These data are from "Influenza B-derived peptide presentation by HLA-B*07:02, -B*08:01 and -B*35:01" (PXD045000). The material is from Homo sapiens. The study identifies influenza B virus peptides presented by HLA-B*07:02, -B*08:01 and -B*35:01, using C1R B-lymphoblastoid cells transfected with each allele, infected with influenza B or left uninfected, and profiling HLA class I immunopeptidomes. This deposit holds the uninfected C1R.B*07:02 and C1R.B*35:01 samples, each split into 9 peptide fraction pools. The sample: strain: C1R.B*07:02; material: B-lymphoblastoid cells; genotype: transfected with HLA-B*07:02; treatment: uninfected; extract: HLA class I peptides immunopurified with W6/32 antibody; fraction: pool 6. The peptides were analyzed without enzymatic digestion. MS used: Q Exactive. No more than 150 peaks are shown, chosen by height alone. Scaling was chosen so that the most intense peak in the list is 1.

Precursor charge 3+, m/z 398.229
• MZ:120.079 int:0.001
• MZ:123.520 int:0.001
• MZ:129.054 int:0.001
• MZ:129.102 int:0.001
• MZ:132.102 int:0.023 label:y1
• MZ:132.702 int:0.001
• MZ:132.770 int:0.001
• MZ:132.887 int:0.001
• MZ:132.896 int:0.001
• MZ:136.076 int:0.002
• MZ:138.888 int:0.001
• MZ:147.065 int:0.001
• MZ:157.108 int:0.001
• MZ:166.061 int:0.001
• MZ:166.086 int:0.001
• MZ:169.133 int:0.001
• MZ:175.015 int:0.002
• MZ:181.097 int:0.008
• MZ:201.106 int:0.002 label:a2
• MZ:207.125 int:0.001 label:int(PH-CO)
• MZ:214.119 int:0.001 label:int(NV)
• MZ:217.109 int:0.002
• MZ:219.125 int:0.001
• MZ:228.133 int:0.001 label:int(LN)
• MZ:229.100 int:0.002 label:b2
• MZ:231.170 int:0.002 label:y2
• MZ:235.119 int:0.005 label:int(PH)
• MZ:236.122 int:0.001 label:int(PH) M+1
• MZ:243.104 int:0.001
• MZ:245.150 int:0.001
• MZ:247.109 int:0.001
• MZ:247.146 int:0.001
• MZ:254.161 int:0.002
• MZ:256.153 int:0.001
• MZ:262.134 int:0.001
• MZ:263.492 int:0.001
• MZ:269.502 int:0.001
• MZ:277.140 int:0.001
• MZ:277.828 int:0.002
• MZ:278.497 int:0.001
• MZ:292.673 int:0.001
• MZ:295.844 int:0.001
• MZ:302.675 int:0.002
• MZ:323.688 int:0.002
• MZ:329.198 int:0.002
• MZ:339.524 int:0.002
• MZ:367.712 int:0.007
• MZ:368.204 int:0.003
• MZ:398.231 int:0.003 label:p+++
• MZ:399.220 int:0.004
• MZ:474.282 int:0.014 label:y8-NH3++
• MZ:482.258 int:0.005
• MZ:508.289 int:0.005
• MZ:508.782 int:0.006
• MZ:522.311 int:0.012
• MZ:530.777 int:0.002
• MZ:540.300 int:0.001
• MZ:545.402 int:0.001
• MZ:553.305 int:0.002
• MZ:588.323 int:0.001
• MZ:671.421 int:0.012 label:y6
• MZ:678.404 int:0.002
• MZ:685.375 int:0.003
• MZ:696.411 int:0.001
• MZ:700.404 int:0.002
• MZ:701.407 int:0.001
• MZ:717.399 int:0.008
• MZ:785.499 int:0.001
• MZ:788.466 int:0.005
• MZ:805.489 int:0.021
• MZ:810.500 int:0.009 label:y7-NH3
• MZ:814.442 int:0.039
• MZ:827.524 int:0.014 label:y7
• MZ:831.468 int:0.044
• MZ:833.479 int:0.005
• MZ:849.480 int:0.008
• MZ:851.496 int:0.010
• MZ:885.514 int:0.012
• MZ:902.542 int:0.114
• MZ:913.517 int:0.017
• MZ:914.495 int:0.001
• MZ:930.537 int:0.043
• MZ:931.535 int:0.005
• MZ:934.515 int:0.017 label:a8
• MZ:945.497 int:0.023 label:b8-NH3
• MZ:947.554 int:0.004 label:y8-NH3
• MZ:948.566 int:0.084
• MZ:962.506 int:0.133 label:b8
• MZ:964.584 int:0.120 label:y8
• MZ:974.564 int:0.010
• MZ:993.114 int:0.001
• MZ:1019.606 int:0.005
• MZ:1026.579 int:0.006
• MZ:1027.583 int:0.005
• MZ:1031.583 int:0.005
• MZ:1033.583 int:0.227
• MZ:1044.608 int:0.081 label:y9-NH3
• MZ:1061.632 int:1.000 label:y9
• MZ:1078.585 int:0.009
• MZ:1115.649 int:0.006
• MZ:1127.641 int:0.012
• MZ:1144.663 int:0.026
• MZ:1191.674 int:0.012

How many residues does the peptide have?
It contains 10 residues.

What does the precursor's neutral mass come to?
1191.665 Da; that is (m/z − 1.00728) times 3.

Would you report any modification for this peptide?
The answer is no.

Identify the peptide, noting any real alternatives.
MPHRGRLNVL, probability 0.99

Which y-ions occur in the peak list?
y1, y2, y6, y7, y8 and y9.